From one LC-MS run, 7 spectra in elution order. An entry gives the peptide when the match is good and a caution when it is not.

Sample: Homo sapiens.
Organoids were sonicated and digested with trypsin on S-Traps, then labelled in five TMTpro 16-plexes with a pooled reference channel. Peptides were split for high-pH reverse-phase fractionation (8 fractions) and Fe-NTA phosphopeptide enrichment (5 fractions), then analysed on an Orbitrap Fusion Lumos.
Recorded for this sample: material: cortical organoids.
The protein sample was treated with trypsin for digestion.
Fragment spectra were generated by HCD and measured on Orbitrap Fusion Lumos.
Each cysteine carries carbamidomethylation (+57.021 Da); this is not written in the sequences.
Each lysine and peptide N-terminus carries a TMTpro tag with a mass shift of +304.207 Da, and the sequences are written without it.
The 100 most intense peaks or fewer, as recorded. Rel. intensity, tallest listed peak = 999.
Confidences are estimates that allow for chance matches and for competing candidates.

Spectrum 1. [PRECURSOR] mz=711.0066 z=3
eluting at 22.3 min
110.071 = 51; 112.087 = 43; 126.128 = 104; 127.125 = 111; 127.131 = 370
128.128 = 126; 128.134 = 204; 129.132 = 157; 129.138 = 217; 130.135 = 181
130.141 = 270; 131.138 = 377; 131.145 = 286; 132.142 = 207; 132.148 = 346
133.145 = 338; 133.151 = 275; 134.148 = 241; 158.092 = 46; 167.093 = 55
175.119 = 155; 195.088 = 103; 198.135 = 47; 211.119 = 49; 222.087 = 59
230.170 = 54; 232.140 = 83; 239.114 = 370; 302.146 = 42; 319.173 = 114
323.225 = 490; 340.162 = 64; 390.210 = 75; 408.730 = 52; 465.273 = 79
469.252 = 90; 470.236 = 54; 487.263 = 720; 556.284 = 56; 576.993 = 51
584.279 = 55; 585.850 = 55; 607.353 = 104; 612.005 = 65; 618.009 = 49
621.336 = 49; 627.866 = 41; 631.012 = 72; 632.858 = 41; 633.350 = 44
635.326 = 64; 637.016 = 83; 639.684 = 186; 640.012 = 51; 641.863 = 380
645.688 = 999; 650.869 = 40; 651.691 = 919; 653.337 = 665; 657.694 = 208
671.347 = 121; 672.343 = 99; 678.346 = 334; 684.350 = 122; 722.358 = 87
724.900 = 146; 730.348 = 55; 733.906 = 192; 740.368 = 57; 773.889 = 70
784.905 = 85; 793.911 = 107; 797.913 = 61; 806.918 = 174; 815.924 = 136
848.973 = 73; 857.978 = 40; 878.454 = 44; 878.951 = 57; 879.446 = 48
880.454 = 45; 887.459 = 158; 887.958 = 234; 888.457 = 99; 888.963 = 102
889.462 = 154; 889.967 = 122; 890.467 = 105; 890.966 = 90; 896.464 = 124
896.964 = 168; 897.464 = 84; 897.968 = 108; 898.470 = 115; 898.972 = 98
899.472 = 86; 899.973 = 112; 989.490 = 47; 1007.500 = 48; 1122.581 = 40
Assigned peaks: y1 at 175.12, y2 at 232.14, y3 at 319.17, y4 at 390.21, y5 at 487.26, b5^2 at 408.73, b6^2 at 465.27, b9^2 at 607.35, y1-NH3 at 158.09, y3-NH3 at 302.15, y5-H2O at 469.25, y5-NH3 at 470.24, y6-H3PO4 at 556.28, y7-H3PO4 at 653.34, b10-H3PO4^2 at 641.86, b12-H3PO4^2 at 773.89, parent-H3PO4^3 at 678.35, internal HTT at 340.16, imm(H) at 110.07, imm(R-NH3) at 112.09, reporter at 126.13, reporter at 127.13, reporter at 127.13, reporter at 128.13, reporter at 128.13, reporter at 129.13, reporter at 129.14, reporter at 130.14, reporter at 130.14, reporter at 131.14, reporter at 131.15, reporter at 132.14, reporter at 132.15, reporter at 133.15, reporter at 133.15, reporter at 134.15
Sequences that fit:
1. THTTALAGRS[Phospho]PS[Phospho]PASGR | 0.99
Formula: C76[13C]7H142N26[15N]2O33P2 | Intensity explained: 47% | Cleavages seen: 8 of 16 | Species: Homo sapiens | Precursor neutral mass: 2129.998 Da

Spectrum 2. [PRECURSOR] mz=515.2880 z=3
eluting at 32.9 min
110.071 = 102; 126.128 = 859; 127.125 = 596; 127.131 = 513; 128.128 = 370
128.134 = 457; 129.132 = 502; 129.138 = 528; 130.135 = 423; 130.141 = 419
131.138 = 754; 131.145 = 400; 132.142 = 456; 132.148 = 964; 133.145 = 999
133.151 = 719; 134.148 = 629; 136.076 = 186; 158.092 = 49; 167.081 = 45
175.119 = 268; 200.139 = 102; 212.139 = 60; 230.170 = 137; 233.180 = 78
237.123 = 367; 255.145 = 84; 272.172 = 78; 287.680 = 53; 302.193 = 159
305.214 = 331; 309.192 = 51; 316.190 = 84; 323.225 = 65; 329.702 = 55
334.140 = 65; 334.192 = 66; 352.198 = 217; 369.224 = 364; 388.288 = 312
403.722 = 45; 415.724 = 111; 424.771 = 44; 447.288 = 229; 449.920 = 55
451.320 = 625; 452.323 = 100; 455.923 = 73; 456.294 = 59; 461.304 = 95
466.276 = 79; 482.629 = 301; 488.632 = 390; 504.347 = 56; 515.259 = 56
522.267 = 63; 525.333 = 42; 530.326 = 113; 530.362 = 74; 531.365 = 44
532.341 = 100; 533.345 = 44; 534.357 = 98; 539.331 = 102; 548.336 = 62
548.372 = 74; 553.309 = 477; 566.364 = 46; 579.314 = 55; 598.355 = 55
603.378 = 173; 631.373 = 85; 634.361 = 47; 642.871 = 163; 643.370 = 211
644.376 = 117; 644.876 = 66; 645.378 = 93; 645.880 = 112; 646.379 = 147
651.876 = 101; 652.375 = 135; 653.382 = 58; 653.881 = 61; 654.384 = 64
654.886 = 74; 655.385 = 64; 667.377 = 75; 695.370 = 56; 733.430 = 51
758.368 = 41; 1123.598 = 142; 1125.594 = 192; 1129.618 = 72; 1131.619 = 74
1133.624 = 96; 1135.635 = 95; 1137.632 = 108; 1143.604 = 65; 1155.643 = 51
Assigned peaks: y1 at 175.12, y2 at 272.17, y3 at 369.22, y5 at 553.31, y1-NH3 at 158.09, y2-NH3 at 255.15, y3-NH3 at 352.20, b3-H3PO4^2 at 447.29, b5-H3PO4^2 at 539.33, b5-H2O^2 at 579.31, parent-H3PO4^3 at 482.63, intact tag at 305.21, reporter at 126.13, reporter at 127.13, reporter at 127.13, reporter at 128.13, reporter at 128.13, reporter at 129.13, reporter at 129.14, reporter at 130.14, reporter at 130.14, reporter at 131.14, reporter at 131.15, reporter at 132.14, reporter at 132.15, reporter at 133.15, reporter at 133.15, reporter at 134.15
Sequences that fit:
1. SKS[Phospho]PSPPR | 0.98
Formula: C52[13C]14H113N14[15N]4O21P | Intensity explained: 62% | Cleavages seen: 4 of 7 | Species: Homo sapiens | Precursor neutral mass: 1542.842 Da

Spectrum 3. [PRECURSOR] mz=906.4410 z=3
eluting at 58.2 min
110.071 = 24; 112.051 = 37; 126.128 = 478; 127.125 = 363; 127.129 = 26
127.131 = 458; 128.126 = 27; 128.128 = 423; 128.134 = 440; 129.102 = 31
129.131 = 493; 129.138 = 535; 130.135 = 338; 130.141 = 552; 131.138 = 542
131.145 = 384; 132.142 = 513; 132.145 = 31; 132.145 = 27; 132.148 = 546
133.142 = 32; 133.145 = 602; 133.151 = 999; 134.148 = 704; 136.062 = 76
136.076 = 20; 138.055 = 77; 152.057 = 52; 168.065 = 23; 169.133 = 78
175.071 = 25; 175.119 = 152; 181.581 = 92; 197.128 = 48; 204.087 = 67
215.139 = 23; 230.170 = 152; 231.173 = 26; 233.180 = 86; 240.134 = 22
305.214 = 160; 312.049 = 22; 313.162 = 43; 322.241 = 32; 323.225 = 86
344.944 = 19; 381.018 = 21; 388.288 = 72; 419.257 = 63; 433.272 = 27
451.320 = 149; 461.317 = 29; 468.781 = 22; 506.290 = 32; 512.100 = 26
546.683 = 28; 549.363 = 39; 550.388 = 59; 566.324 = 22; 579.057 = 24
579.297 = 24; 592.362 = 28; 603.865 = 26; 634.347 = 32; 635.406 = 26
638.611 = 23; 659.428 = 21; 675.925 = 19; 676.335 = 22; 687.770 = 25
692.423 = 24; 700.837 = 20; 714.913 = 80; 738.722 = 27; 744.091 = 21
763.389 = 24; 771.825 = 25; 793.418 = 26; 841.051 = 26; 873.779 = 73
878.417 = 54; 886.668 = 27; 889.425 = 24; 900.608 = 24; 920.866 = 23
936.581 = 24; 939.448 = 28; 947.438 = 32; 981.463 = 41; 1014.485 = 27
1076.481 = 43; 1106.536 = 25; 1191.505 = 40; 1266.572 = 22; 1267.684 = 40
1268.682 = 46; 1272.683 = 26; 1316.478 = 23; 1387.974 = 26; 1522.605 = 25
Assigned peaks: y1 at 451.32, y2 at 550.39, y4^2 at 549.36, y7^2 at 714.91, b1 at 419.26, b2 at 506.29, b3 at 634.35, b4 at 763.39, b5 at 878.42, b6-H3PO4 at 947.44, b7-H3PO4 at 1076.48, b8-H3PO4 at 1191.51, b11-H3PO4 at 1522.61, parent-H3PO4^3 at 873.78, intact tag at 305.21, reporter at 126.13, reporter at 127.13, reporter at 127.13, reporter at 127.13, reporter at 128.13, reporter at 128.13, reporter at 128.13, reporter at 129.13, reporter at 129.14, reporter at 130.14, reporter at 130.14, reporter at 131.14, reporter at 131.15, reporter at 132.14, reporter at 132.15, reporter at 132.15, reporter at 132.15, reporter at 133.14, reporter at 133.15, reporter at 133.15, reporter at 134.15
Sequences that fit:
1. NSQEDS[Phospho]EDSEDKDVK | 0.99
Formula: C90[13C]21H181N22[15N]6O47P | Intensity explained: 80% | Cleavages seen: 9 of 14 | Species: Homo sapiens | Precursor neutral mass: 2716.301 Da

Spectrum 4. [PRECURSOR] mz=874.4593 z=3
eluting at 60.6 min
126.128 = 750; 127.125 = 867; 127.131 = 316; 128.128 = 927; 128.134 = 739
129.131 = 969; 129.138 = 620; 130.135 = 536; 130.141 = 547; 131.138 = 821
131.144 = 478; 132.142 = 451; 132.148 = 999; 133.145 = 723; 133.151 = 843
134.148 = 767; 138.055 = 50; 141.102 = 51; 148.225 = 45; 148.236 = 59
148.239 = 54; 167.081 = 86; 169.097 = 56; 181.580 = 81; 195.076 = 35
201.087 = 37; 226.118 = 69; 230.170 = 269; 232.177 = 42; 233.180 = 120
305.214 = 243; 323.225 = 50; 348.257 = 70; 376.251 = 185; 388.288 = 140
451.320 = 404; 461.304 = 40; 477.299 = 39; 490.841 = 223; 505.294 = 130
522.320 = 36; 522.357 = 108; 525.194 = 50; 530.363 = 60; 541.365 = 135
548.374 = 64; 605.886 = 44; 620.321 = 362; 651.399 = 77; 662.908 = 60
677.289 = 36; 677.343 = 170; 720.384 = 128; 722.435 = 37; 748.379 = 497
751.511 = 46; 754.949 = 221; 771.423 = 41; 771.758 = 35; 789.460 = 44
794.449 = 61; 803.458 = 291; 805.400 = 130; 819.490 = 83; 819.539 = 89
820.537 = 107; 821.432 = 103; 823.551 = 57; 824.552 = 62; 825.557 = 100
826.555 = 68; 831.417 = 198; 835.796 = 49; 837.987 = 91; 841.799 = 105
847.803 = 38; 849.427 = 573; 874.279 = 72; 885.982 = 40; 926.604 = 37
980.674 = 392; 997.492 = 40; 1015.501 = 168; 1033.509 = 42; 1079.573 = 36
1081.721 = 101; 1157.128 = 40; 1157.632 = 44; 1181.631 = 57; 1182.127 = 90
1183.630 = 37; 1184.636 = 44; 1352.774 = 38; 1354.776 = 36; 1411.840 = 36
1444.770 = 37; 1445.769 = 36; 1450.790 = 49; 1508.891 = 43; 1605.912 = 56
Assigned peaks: y1 at 451.32, y3 at 980.67, y3^2 at 490.84, y4 at 1081.72, y4^2 at 541.37, y5^2 at 605.89, y6^2 at 662.91, y7 at 1411.84, y8 at 1508.89, y8^2 at 754.95, b1 at 376.25, b2 at 505.29, b3 at 620.32, b4 at 677.34, b5 at 748.38, b6 at 849.43, y9-H3PO4^2 at 789.46, y10-H3PO4^2 at 837.99, b6-H2O at 831.42, b8-H3PO4 at 1015.50, a1 at 348.26, a2 at 477.30, a5 at 720.38, a6 at 821.43, parent-H3PO4^3 at 841.80, internal PK at 530.36, intact tag at 305.21, reporter at 126.13, reporter at 127.13, reporter at 127.13, reporter at 128.13, reporter at 128.13, reporter at 129.13, reporter at 129.14, reporter at 130.14, reporter at 130.14, reporter at 131.14, reporter at 131.14, reporter at 132.14, reporter at 132.15, reporter at 133.15, reporter at 133.15, reporter at 134.15
Sequences that fit:
1. AEDGATPS[Phospho]PSNETPKK | 0.99
Formula: C91[13C]21H185N22[15N]6O40P | Intensity explained: 81% | Cleavages seen: 13 of 15 | Species: Homo sapiens | Precursor neutral mass: 2620.356 Da

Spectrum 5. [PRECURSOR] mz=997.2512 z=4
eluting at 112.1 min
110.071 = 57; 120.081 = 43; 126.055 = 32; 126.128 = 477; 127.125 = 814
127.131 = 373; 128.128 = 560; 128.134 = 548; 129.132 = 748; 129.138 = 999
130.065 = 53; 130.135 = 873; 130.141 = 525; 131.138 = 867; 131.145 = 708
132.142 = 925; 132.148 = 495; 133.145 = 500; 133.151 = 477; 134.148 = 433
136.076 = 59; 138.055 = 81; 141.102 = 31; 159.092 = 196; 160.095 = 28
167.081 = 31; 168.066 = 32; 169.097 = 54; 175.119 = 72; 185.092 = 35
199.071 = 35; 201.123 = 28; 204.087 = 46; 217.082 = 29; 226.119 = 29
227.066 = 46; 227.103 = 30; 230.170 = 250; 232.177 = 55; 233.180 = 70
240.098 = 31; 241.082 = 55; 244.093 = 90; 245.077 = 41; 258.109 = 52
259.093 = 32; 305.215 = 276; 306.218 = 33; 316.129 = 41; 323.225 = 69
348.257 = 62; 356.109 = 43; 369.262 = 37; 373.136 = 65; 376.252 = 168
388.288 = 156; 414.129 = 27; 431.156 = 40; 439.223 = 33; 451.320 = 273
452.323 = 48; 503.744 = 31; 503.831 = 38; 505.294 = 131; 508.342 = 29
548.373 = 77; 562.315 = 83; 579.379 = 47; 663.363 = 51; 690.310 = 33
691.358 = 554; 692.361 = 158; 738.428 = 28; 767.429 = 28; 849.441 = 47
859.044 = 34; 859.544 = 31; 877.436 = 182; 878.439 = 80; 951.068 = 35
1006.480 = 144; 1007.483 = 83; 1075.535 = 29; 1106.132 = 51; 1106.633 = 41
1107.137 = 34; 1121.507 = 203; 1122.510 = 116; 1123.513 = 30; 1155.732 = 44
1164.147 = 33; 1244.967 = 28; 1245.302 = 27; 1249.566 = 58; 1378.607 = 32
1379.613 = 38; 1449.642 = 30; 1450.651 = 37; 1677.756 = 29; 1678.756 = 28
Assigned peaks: y1 at 451.32, y2 at 579.38, y5 at 1155.73, y7^2 at 859.04, b1 at 376.25, b2 at 505.29, b3 at 562.32, b4 at 691.36, b5 at 877.44, b6 at 1006.48, b7 at 1121.51, b8 at 1249.57, b9 at 1378.61, b10 at 1449.64, b12 at 1677.76, y9-H3PO4^2 at 951.07, y11-H3PO4^2 at 1106.13, b19-H2O^2 at 1450.65, a1 at 348.26, a4 at 663.36, a5 at 849.44, internal ES-H2O at 199.07, internal ES at 217.08, internal ED-H2O at 227.07, internal QE-H2O at 240.10, internal DQ at 244.09, internal ED at 245.08, internal QE at 258.11, internal EW at 316.13, internal EDQ at 373.14, internal WED at 431.16, imm(F) at 120.08, imm(Y) at 136.08, imm(W) at 159.09, intact tag at 305.22, reporter at 126.13, reporter at 127.13, reporter at 127.13, reporter at 128.13, reporter at 128.13, reporter at 129.13, reporter at 129.14, reporter at 130.14, reporter at 130.14, reporter at 131.14, reporter at 131.15, reporter at 132.14, reporter at 132.15, reporter at 133.15, reporter at 133.15, reporter at 134.15, imm(W) iso1 at 160.10, intact tag iso1 at 306.22, y1 iso1 at 452.32, b4 iso1 at 692.36, y7^2 iso1 at 859.54, b5 iso1 at 878.44, b6 iso1 at 1007.48, y11-H3PO4^2 iso1 at 1106.63, y11-H3PO4^2 iso2 at 1107.14, b7 iso1 at 1122.51, b7 iso2 at 1123.51, b9 iso1 at 1379.61, b12 iso1 at 1678.76
Sequences that fit:
1. AEGEWEDQEALDYFS[Phospho]DKESGKQK | 0.98
Formula: C148[13C]28H270N33[15N]8O60P | Intensity explained: 89% | Cleavages seen: 15 of 22 | Species: Homo sapiens | Precursor neutral mass: 3984.976 Da

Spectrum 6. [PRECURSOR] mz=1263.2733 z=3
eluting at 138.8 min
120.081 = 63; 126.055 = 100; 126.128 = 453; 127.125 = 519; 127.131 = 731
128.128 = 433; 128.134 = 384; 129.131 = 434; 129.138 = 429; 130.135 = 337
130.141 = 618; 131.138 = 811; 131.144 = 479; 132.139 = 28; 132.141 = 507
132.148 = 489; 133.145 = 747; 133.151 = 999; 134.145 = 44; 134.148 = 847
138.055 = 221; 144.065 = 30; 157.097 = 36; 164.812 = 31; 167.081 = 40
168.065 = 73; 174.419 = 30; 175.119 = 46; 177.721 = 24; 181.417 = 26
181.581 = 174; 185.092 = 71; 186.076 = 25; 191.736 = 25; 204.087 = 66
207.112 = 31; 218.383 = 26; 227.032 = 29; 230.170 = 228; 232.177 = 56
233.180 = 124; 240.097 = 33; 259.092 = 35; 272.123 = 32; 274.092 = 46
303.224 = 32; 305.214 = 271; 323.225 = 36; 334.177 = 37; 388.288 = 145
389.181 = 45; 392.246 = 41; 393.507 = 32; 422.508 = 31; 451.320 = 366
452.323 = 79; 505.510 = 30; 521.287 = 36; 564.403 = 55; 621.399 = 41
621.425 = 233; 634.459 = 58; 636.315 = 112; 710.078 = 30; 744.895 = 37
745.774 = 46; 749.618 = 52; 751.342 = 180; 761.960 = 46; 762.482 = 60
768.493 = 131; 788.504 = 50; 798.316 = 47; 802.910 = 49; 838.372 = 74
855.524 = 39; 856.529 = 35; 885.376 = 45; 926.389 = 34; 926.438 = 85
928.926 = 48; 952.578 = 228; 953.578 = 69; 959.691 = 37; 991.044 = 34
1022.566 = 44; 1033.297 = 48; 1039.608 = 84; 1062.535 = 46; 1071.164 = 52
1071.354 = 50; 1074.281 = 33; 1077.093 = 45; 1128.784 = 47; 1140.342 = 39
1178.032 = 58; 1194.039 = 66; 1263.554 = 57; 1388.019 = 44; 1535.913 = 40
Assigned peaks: y1 at 451.32, y2 at 564.40, y3 at 621.43, y4 at 768.49, y5 at 855.52, y6 at 952.58, y7 at 1039.61, b1 at 392.25, b2 at 521.29, b3 at 636.32, b4 at 751.34, b5 at 838.37, b8^2 at 744.90, internal SPS at 272.12, internal SVF at 334.18, internal PSFG at 389.18, imm(F) at 120.08, intact tag at 305.21, reporter at 126.13, reporter at 127.13, reporter at 127.13, reporter at 128.13, reporter at 128.13, reporter at 129.13, reporter at 129.14, reporter at 130.14, reporter at 130.14, reporter at 131.14, reporter at 131.14, reporter at 132.14, reporter at 132.14, reporter at 132.15, reporter at 133.15, reporter at 133.15, reporter at 134.15, reporter at 134.15, y1 iso1 at 452.32, y5 iso1 at 856.53, y6 iso1 at 953.58
Sequences that fit:
1. SEDDSAKFDS[Phospho]NEEDSASVFSPSFGLK | 0.35
2. SEDDSAKFDSNEEDSAS[Phospho]VFSPSFGLK | 0.30
3. SEDDSAKFDSNEEDS[Phospho]ASVFSPSFGLK | 0.30
4. SEDDSAKFDSNEEDSASVFS[Phospho]PSFGLK | 0.05
Species: Homo sapiens | Precursor neutral mass: 3786.798 Da

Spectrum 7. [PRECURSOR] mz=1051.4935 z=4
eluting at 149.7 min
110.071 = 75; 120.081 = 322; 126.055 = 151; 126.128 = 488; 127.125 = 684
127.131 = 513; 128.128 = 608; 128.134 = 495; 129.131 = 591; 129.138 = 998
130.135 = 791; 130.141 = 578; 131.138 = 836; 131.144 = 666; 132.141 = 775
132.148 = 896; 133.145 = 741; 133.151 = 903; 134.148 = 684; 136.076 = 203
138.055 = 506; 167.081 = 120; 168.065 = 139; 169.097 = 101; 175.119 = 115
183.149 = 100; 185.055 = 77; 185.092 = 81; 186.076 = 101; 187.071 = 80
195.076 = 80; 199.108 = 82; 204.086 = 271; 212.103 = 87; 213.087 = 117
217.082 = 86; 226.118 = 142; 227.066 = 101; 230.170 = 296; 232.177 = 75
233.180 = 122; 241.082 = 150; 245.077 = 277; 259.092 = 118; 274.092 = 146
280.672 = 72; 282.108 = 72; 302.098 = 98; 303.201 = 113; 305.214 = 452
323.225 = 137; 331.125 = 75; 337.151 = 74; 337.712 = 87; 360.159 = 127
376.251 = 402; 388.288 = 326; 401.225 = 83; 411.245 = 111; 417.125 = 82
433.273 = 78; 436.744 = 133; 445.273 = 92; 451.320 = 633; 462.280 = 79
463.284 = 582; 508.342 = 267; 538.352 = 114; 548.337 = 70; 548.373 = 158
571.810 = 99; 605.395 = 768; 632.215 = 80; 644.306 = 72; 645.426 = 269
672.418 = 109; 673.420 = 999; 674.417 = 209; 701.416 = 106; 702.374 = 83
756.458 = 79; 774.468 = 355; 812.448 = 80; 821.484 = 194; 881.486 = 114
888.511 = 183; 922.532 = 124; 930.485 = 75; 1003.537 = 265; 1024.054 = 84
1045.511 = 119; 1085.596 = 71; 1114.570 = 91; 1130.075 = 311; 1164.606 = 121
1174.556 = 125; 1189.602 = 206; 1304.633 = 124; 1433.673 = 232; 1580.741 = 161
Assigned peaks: y1 at 451.32, y2 at 508.34, y3 at 605.40, y3^2 at 303.20, b1 at 376.25, b2 at 463.28, b4 at 673.42, b5 at 774.47, b6 at 888.51, b7 at 1003.54, b9 at 1189.60, b10 at 1304.63, b11 at 1433.67, b12 at 1580.74, y4-H3PO4^2 at 337.71, y5-H3PO4 at 821.48, y5-H3PO4^2 at 411.25, y6-H3PO4 at 922.53, y7-H3PO4 at 1085.60, y10-H3PO4^2 at 881.49, y13-H3PO4^2 at 1024.05, b2-H2O at 445.27, b5-H2O at 756.46, a4 at 645.43, internal SP-H2O at 167.08, internal SP at 185.09, internal GE at 187.07, internal ED-CO at 217.08, internal ED-H2O at 227.07, internal ED at 245.08, internal DGE at 302.10, internal TND at 331.13, internal DGED at 417.13, internal DK at 548.34, imm(F) at 120.08, imm(Y) at 136.08, intact tag at 305.21, reporter at 126.13, reporter at 127.13, reporter at 127.13, reporter at 128.13, reporter at 128.13, reporter at 129.13, reporter at 129.14, reporter at 130.14, reporter at 130.14, reporter at 131.14, reporter at 131.14, reporter at 132.14, reporter at 132.15, reporter at 133.15, reporter at 133.15, reporter at 134.15
Sequences that fit:
1. ASPITNDGEDEFVPS[Phospho]DGLDKDEYTFS[Phospho]PGK | 0.99
Formula: C160[13C]21H277N35[15N]6O68P2 | Intensity explained: 76% | Cleavages seen: 13 of 28 | Species: Homo sapiens | Precursor neutral mass: 4201.945 Da